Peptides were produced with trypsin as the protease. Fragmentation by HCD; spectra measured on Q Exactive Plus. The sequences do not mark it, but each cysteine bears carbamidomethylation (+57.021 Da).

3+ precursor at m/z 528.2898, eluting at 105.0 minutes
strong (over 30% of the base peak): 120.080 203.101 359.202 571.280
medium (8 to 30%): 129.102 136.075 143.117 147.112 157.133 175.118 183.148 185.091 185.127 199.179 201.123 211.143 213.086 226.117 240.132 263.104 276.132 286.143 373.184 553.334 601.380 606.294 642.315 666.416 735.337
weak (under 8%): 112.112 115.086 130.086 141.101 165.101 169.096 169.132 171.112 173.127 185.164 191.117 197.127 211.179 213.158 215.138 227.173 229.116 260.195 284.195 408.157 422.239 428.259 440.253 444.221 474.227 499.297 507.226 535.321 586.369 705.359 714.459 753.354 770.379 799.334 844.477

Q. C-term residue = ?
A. That is arginine (R).

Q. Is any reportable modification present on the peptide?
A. No, there is none to report.

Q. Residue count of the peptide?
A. The peptide has 15 residues.

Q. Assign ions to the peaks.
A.
- 175.118: y1 +R
- 359.202: y3 +PS
- 474.227: y4 +D
- 571.280: y5 +P
- 286.143: y5^2
- 642.315: y6 +A
- 770.379: y7 +Q
- 211.143: b2 +LP
- 440.253: b5 +AAS
- 553.334: b6 +L
- 666.416: b7 +L
- 753.354: y7-NH3
- 422.239: b5-H2O
- 535.321: b6-H2O
- 183.148: a2
- 141.101: internal-PA-CO
- 169.096: internal-PA
- 173.127: internal-SL-CO
- 185.091: internal-PS
- 199.179: internal-LL-CO
- 201.123: internal-SL
- 213.086: internal-PD
- 227.173: internal-LL
- 240.132: internal-PAA
- 276.132: internal-FQ
- 444.221: internal-FQAP
- 120.080: immonium F

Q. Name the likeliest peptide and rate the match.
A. {"LPAASLLFQAPDPSR": "confident"}

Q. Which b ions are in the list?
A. b2, b5, b6 and b7.

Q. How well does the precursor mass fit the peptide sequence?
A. The theoretical m/z is 528.2911, which gives an error of -2.5 ppm.